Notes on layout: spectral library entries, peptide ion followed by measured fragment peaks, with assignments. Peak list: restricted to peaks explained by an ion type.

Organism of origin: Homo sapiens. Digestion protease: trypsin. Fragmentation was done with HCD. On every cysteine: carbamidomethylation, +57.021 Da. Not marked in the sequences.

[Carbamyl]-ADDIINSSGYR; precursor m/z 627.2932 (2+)
115.0504	37	b1+
136.0759	12	Y immonium
175.1189	17	y1+
228.1346	28	int(IN)
230.0774	20	b2+
317.1098	8	a3+
344.1455	7	int(DDI)
345.1043	60	b3+
430.1942	8	a4+
458.1882	12	b4+
482.2356	10	y4+
569.2690	18	y5+
666.2853	12	y6-NH3+
683.3115	73	y6+
779.3682	14	y7-NH3+
796.3964	100	y7+
909.4825	17	y8+
1024.5081	9	y9+
1139.5360	11	y10+
Reliability: 99%

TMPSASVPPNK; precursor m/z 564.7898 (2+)
129.1025	8	y1-H2O+
147.1129	3	y1+
157.0970	65	int(PS-CO)
167.0815	7	int(PS-H2O)
185.0923	12	int(PS)
205.1003	31	a2+
233.0952	3	b2+
238.1185	12	int(PSA-H2O)
256.1285	3	int(PSA)
343.1598	3	int(PSAS)
358.2069	9	y3+
437.2516	10	y4-H2O+
438.2389	9	y4-NH3+
442.2262	3	int(PSASV)
448.7440	19	y9++
455.2610	100	y4+
539.2824	3	int(PSASVP)
554.3287	2	y5+
641.3615	11	y6+
712.3965	17	y7+
799.4302	25	y8+
896.4825	20	y9+
Reliability: 99%

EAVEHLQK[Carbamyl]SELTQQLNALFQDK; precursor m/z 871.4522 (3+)
101.0717	27	Q immonium
102.0559	18	a1+
110.0722	18	H immonium
120.0813	36	F immonium
129.1024	33	y1-H2O+
147.1129	32	y1+
230.1147	18	int(TQ)
262.1416	34	y2+
372.1889	20	y3-H2O+
390.1986	31	y3+
537.2679	82	y4+
588.7899	26	b10-H2O++
650.3544	41	y5+
679.3468	22	b6+
721.3943	42	y6+
807.4012	39	b7+
835.4341	100	y7+
948.5142	88	y8+
950.5064	16	a8+
961.4893	24	b8-NH3+
978.5015	26	b8+
1059.5576	27	y9-NH3+
1065.5342	22	b9+
1076.5781	59	y9+
1176.5687	18	b10-H2O+
1177.5687	22	b10-H2O+ isotope
1187.6119	23	y10-NH3+
1194.5735	38	b10+
1204.6279	32	y10+
1288.6487	11	y11-NH3+
1305.6852	35	y11+
1307.6724	36	b11+
Reliability: 98%

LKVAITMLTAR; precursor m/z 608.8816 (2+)
175.1207	4	y1+
242.1879	30	b2+
323.2472	5	b3-H2O+
341.2566	13	b3+
412.2961	4	b4+
552.3380	42	y10++
591.3369	4	y5+
675.3511	12	y6-NH3+
692.3809	41	y6+
805.4659	38	y7+
876.5036	74	y8+
975.5736	100	y9+
Reliability: 99%